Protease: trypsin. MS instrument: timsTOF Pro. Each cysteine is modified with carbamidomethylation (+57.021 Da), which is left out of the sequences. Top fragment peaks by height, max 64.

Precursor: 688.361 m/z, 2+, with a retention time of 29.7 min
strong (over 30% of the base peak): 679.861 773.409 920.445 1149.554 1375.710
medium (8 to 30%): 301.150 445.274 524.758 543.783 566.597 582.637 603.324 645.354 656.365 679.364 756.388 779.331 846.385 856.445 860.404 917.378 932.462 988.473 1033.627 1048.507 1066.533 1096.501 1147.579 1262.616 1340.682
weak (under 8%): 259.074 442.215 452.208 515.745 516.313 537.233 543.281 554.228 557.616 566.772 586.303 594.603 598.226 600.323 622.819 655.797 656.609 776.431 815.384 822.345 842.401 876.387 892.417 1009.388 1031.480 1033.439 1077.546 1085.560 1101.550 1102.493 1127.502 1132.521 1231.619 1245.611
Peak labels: 1149.554 y11+, 920.445 y9+, 773.409 y8+, 679.861 parent-NH3++, 645.354 y7+, 1048.507 y10+, 524.758 y10++, 445.274 y5+, 656.365 parent-CH4SO++, 756.388 y8-NH3+, 679.364 parent-H2O++, 856.445 y9-CH4SO+, 1262.616 y12+, 988.473 b9+, 860.404 b7+, 603.324 b5+, 516.313 y6+, 1085.560 y11-CH4SO+, 1101.550 b10+, 1132.521 y11-NH3+, 1031.480 y10-NH3+, 622.819 y12-H2O++, 1245.611 y12-NH3+, 515.745 y10-H2O++, 842.401 b7-H2O+, 452.208 y9-NH3++, 566.772 y11-NH3++
Candidate: LLTQM[Oxidation]QEAGIAGK
Estimated probability: 0.99
Runners-up: nothing close
Mods: oxidation on M5 | Theoretical neutral mass: 1374.7177 Da | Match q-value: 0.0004 | Measured neutral mass: 1374.707 Da